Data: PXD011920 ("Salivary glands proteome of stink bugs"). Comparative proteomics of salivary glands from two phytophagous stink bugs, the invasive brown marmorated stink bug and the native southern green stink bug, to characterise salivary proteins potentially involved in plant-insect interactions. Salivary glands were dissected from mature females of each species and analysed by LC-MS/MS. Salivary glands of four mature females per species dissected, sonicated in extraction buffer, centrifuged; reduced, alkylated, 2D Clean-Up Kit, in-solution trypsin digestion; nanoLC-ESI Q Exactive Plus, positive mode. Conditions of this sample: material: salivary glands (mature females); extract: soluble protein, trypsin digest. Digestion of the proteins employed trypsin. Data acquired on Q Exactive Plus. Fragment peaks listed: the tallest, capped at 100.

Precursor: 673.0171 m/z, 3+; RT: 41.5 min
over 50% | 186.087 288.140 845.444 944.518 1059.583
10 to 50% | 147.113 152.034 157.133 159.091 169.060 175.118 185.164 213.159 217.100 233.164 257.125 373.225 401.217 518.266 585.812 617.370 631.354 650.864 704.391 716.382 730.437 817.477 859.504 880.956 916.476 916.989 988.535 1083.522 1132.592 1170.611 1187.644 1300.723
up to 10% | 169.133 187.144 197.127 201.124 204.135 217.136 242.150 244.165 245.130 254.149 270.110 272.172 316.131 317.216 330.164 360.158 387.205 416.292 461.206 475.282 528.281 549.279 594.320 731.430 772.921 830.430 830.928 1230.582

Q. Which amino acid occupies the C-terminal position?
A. R (arginine).

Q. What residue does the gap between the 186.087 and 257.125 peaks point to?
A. A difference of 71.038 is observed; it matches alanine (A), residue mass 71.037.

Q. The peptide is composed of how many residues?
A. Number of residues: 18.

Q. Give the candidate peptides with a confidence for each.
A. GQATDIMIQAEEISNLKR (firm, 99%)

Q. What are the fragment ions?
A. 175.118 (y1), 416.292 (y3), 617.370 (y5), 859.504 (y7), 988.535 (y8), 1059.583 (y9), 1187.644 (y10), 594.320 (y10^2), 1300.723 (y11), 650.864 (y11^2), 716.382 (y12^2), 772.921 (y13^2), 830.430 (y14^2), 880.956 (y15^2), 916.476 (y16^2), 186.087 (b2), 257.125 (b3), 1170.611 (y10-NH3), 585.812 (y10-NH3^2), 169.060 (b2-NH3), 330.164 (int. TDI), 360.158 (int. DIM), 461.206 (int. TDIM), 830.928 (y14^2 isotope)

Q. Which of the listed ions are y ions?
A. y1, y3, y5, y7, y8, y9, y10, y11, y12, y13, y14, y15 and y16.